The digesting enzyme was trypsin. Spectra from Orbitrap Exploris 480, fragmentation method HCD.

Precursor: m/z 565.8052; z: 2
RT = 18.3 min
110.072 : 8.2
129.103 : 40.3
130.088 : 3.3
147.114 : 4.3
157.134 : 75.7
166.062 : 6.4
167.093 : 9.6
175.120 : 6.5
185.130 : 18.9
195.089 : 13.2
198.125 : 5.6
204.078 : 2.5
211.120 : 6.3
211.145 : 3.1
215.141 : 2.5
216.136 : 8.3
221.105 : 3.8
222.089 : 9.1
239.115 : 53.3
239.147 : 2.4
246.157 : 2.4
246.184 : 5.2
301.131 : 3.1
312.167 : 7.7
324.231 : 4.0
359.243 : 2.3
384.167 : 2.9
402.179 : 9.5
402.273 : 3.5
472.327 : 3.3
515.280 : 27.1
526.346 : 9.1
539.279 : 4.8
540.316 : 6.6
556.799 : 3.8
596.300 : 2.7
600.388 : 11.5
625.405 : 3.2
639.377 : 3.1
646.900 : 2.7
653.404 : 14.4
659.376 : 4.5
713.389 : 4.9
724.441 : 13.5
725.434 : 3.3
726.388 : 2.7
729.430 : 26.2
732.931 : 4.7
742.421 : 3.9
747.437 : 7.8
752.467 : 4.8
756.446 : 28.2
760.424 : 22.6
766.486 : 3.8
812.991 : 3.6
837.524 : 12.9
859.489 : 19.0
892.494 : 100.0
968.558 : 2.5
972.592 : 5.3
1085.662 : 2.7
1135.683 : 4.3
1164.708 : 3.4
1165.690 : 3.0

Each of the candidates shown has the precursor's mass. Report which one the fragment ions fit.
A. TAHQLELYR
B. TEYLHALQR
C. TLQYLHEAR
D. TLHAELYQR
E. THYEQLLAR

E, peptide THYEQLLAR. A count of matched b and y ions gives 2 for A, 2 for B, 4 for C, 3 for D and 10 for E.

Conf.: 0.99
What each peak is: 175.120: y1 +R; 246.157: y2 +A; 359.243: y3 +L; 472.327: y4 +L; 600.388: y5 +Q; 729.430: y6 +E; 892.494: y7 +Y; 515.280: y8²⁺ +H; 239.115: b2 +TH; 402.179: b3 +Y; 221.105: b2-H2O; 384.167: b3-H2O; 211.120: a2; 556.799: precursor-H2O²⁺; 110.072: imm. H